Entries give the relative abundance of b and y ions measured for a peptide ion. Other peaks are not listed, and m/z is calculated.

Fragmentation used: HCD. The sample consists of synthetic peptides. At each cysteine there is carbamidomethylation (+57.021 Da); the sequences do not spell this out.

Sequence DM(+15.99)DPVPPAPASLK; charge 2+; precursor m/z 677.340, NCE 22
147.113:20 = y1; 263.070:130 = b2; 378.097:290 = b3; 390.734:50 = y8 2+; 475.149:50 = b4; 488.795:50 = y10 2+; 515.319:80 = y5; 546.308:40 = y11 2+;
574.218:530 = b5; 671.271:20 = b6; 683.409:40 = y7; 780.461:1000 = y8; 839.360:60 = b8; 879.530:20 = y9; 976.583:270 = y10; 1091.609:110 = y11;
1207.566:20 = b12

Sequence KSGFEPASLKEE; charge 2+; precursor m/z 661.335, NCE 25
148.060:22 = y1; 216.134:100 = b2; 273.156:11 = b3; 277.103:200 = y2; 405.198:300 = y3; 420.224:67 = b4; 518.282:67 = y4; 523.287:89 = b10 2+;
549.267:322 = b5; 587.809:1000 = b11 2+; 605.314:56 = y5; 646.320:11 = b6; 717.357:67 = b7; 773.404:222 = y7; 804.389:67 = b8; 902.447:33 = y8;
917.473:289 = b9; 1045.568:156 = b10; 1106.536:67 = y10; 1193.568:144 = y11

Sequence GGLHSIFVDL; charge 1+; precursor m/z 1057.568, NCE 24
365.193:190 = b4; 452.225:180 = b5; 565.309:440 = b6; 712.378:550 = b7; 811.446:1000 = b8; 830.441:130 = y7; 926.473:600 = b9

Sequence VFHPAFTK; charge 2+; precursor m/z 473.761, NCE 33
147.113:340 = y1; 247.144:50 = b2; 248.160:150 = y2; 282.163:10 = y5 2+; 350.692:280 = y6 2+; 384.203:360 = b3; 395.229:150 = y3; 424.227:40 = y7 2+;
466.266:170 = y4; 552.293:30 = b5; 563.319:1000 = y5; 699.361:40 = b6; 700.378:170 = y6; 847.446:50 = y7

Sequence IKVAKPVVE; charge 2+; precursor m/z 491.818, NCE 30
148.060:280 = y1; 242.186:300 = b2; 247.129:170 = y2; 341.255:130 = b3; 368.758:30 = b7 2+; 412.292:40 = b4; 435.276:520 = y8 2+; 443.250:530 = y4;
540.387:40 = b5; 571.345:130 = y5; 642.382:350 = y6; 736.508:100 = b7; 741.451:1000 = y7; 835.576:80 = b8; 869.545:110 = y8

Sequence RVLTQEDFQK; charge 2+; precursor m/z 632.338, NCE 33
147.113:170 = y1; 256.177:30 = b2; 275.171:60 = y2; 364.208:20 = b6 2+; 369.261:100 = b3; 421.722:30 = b7 2+; 422.240:130 = y3; 470.309:70 = b4;
537.267:40 = y4; 598.367:130 = b5; 666.309:20 = y5; 727.410:130 = b6; 842.437:1000 = b7; 895.416:20 = y7; 989.505:280 = b8; 1008.500:20 = y8;
1117.564:160 = b9

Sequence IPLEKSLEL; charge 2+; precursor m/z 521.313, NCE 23
132.102:40 = y1; 211.144:60 = b2; 455.766:100 = b8 2+; 464.771:1000 = y8 2+; 718.398:40 = y6; 831.482:80 = y7; 910.524:20 = b8; 928.535:100 = y8

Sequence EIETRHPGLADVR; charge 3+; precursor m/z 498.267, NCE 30
175.119:60 = y1; 243.134:40 = b2; 274.187:1000 = y2; 364.208:320 = y7 2+; 383.696:20 = b6 2+; 389.214:30 = y3; 460.251:80 = y4; 460.733:40 = b8 2+;
510.789:20 = y9 2+; 517.275:20 = b9 2+; 552.793:30 = b10 2+; 561.312:120 = y10 2+; 573.336:80 = y5; 610.307:190 = b11 2+; 625.834:400 = y11 2+; 629.325:100 = b5;
630.357:230 = y6; 682.376:50 = y12 2+; 727.410:120 = y7; 766.384:210 = b6

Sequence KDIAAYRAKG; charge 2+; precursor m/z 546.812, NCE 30
244.129:270 = b2; 357.213:280 = b3; 425.251:140 = y8 2+; 499.287:210 = b5; 509.296:310 = b9 2+; 594.336:250 = y5; 665.373:460 = y6; 736.410:900 = y7;
849.494:710 = y8; 889.489:240 = b8; 964.521:1000 = y9

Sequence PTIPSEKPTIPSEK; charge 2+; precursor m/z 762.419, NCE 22
312.192:250 = b3; 460.240:500 = y4; 606.827:750 = y11 2+; 663.369:500 = y12 2+; 753.414:500 = b7; 1064.599:500 = b10; 1212.647:1000 = y11

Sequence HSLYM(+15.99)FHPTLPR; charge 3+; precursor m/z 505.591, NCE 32
175.119:70 = y1; 225.098:130 = b2; 272.172:100 = y2; 292.182:180 = y5 2+; 324.644:20 = b5 2+; 338.182:30 = b3; 360.711:60 = y6 2+; 385.256:60 = y3;
434.245:10 = y7 2+; 466.708:40 = b7 2+; 486.303:120 = y4; 501.246:50 = b4; 507.763:30 = y8 2+; 583.356:1000 = y5; 589.295:50 = y9 2+; 645.837:50 = y10 2+;
648.281:60 = b5; 689.353:110 = y11 2+; 720.415:90 = y6; 795.349:100 = b6; 867.484:70 = y7; 1014.519:10 = y8

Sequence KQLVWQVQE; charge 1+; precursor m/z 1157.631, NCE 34
257.161:250 = b2; 276.119:250 = y2; 370.245:420 = b3; 375.187:260 = y3; 469.313:1000 = b4; 503.246:60 = y4; 655.393:700 = b5; 689.325:170 = y5;
783.451:780 = b6; 882.520:770 = b7; 1010.578:220 = b8

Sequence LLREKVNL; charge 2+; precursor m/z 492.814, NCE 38
132.102:160 = y1; 227.175:80 = b2; 246.145:180 = y2; 320.711:70 = b5 2+; 370.245:290 = b6 2+; 379.730:20 = y6 2+; 383.277:200 = b3; 427.266:120 = b7 2+;
436.272:400 = y7 2+; 473.308:10 = y4; 512.319:200 = b4; 602.351:10 = y5; 640.414:1000 = b5; 739.482:440 = b6; 758.452:100 = y6; 853.525:110 = b7;
871.536:130 = y7

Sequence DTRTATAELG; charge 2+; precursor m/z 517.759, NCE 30
189.123:280 = y2; 359.180:30 = b7 2+; 373.183:20 = b3; 423.701:70 = b8 2+; 545.268:30 = b5; 646.315:70 = b6; 717.353:190 = b7; 846.395:1000 = b8